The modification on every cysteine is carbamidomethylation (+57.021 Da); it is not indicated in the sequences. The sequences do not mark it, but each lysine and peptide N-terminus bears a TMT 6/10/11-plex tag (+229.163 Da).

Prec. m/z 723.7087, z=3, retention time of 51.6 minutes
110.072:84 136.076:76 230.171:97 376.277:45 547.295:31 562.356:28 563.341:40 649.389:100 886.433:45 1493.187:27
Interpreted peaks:
649.389 → y3
230.171 → tag ion
110.072 → immonium H
136.076 → immonium Y
376.277 → y1
886.433 → b5
563.341 → b3
562.356 → y2
What it could be:
  LGYCYIEPASHSWK (fairly confident, 90%)
Theoretical neutral mass: 2168.1130 Da
Mass error: -4.0 ppm
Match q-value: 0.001
Protein's organism: Danio rerio
Order taken from the database: L1-Y3, C4-Y5, I6-H11

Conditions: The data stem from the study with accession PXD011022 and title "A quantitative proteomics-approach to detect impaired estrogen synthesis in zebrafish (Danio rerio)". Organism(s): Danio rerio. Experimental condition: material: liver; time: 21 days exposure. The proteins were cleaved with trypsin. The data come from Q Exactive.